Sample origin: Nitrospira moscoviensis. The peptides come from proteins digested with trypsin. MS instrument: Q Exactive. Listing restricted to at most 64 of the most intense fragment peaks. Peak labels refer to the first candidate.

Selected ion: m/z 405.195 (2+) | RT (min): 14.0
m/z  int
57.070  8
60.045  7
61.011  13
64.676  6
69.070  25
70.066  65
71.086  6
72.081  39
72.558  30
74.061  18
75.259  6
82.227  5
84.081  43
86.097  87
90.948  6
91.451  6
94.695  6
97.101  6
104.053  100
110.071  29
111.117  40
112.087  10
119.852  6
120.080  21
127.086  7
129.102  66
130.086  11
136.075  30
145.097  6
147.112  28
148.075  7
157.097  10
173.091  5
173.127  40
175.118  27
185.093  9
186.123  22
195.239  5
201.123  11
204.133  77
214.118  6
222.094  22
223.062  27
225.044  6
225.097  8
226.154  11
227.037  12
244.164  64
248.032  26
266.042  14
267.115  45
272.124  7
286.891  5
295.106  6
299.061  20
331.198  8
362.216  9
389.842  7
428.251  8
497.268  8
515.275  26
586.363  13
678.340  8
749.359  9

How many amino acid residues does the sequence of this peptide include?
The peptide has 7 residues.

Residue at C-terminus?
Lysine [K].

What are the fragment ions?
60.045 -> immonium S; 70.066 -> immonium P; 84.081 -> immonium K-17; 104.053 -> immonium M; 129.102 -> y1-18; 130.086 -> y1-17; 136.075 -> immonium Y; 147.112 -> y1; 226.154 -> y2-18; 244.164 -> y2; 267.115 -> a2; 272.124 -> internal SPS; 295.106 -> b2; 331.198 -> y3; 428.251 -> y4; 497.268 -> y5-18; 515.275 -> y5; 678.340 -> y6

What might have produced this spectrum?
MYSPSPK (0.99)

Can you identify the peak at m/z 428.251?
Peak at m/z 428.251, assigned y4: the last 4 residues (PSPK), charge 1+.

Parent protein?
Glutamine synthetase (glnA, A0A0K2G9R8), residues 346 to 352.